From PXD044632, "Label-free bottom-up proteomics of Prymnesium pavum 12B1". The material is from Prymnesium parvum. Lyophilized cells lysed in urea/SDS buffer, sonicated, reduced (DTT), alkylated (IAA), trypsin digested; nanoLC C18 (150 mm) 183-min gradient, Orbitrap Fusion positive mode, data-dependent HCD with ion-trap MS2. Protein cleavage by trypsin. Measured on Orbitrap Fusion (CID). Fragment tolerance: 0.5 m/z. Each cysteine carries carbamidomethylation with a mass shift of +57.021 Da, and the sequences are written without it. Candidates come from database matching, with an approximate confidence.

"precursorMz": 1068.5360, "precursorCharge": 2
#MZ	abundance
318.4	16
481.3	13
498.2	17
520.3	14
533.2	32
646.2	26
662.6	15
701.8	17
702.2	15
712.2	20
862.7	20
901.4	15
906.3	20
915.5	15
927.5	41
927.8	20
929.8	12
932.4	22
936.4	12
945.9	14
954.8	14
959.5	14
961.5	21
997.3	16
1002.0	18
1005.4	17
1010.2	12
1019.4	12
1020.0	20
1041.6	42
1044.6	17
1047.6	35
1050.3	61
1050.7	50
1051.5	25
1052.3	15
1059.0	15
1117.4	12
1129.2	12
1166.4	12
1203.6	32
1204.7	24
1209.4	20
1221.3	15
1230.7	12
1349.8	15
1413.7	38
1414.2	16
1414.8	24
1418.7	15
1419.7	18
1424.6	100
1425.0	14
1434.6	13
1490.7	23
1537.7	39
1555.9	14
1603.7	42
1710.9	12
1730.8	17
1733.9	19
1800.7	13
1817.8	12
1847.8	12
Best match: KCNPVIGYYNPLALGEEAK
Conf.: very strong
Runners-up: n/a
Calculated mass: 2135.0721 Da; Bond coverage: 10 of 18; Protein: Chlorophyll a-b binding protein, chloroplastic (AB1Y20_000216, A0AB34K7V6); Protein positions: 42-60; Protein's organism: Prymnesium parvum; Residues the ladder does not order: K1-C2, P4-V5, G7-Y8, P11-L12, G15-K19
Ion assignments:
y5 533.2
y6 646.2
b6 712.2
b8-NH3 or y17-H2O++ 915.5
y9 927.5
b8 932.4
y10 1041.6
b10 1209.4
b12 1419.7
y13 1424.6
b13 1490.7
y14 1537.7
b14 1603.7
y16 1733.9
y17 1847.8